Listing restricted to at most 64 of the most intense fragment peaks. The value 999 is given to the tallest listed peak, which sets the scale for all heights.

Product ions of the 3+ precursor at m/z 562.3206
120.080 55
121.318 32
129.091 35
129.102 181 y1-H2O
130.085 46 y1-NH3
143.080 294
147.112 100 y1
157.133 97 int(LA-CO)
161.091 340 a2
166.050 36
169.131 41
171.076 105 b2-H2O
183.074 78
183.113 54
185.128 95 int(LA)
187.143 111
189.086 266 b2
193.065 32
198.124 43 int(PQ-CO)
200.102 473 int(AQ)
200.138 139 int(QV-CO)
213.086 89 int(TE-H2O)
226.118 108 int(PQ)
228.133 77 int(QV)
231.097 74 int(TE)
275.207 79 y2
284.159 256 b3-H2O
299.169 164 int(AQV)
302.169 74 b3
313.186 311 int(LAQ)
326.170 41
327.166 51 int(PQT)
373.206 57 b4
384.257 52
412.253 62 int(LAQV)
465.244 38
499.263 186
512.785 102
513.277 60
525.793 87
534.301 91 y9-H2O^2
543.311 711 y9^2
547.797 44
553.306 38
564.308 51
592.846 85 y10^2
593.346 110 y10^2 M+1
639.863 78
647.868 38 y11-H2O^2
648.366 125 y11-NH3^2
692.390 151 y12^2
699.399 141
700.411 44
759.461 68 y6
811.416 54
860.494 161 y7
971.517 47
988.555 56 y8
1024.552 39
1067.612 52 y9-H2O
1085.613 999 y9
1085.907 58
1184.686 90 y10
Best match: STLAQVPQTEELLKK
Probability: 0.99
Close rivals: n/a
Modified residues: none; Chemical formula: C74H129N19O25; Protein match: Yeast SEC homolog (sec-24.2, Q23368); Position in protein: 290-304; Residues the ladder does not order: S1-T2, E10-L13

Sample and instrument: Sample source (organism): Caenorhabditis elegans. Recorded for this sample: material: embryos; treatment: heat stress (26 °C); extract: GFP-Trap immunoprecipitation. Proteins were subjected to digestion with trypsin. How were the spectra acquired? On Orbitrap Exploris 480, using HCD.